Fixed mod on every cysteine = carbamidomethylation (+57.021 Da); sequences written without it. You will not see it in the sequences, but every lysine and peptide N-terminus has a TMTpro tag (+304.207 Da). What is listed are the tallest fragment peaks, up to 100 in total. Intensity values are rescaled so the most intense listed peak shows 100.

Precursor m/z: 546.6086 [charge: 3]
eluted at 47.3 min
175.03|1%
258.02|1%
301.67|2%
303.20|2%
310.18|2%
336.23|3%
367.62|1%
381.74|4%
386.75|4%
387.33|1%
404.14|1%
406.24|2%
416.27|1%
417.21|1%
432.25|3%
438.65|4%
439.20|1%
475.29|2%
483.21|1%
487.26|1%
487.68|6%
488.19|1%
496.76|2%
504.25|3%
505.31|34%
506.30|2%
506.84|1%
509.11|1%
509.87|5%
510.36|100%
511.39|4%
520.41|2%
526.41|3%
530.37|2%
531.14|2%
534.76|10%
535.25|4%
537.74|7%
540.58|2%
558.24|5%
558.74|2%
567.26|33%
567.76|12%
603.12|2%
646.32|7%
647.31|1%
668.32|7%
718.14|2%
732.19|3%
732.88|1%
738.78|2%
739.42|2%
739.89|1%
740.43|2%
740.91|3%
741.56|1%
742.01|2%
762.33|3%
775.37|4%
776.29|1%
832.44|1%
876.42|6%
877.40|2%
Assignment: TVPCTEDDLQR (0.99)
Modifications: only the fixed ones
Intensity explained: 34%
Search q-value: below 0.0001
Protein match: Secreted protein (KY5_7565, A0A291QM91)
Organism: Streptomyces formicae
Observed mass: 1636.804 Da
Order not shown by the fragments: T1-V2, P3-C4, D8-L9, Q10-R11
Ions assigned:
ion	m/z
y4	531.14
y5	646.32
y6	775.37
y7	876.42
y7^2	438.65
y9^2	567.26
b2	505.31
b4	762.33
b5^2	432.25
b9^2	668.32
y9-H2O^2	558.24
b2 isotope	506.30
y5 isotope	647.31
y6 isotope	776.29
y7 isotope	877.40

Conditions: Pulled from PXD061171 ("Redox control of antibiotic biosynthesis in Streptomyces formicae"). Derived from Streptomyces formicae. Experimental condition: material: whole-cell biomass; medium: SFM agar; time: 5 days growth. Digestion of the proteins employed trypsin. MS2 spectra: CID, acquired on Orbitrap Eclipse. Low-resolution MS/MS; allow 0.5 m/z on fragment masses.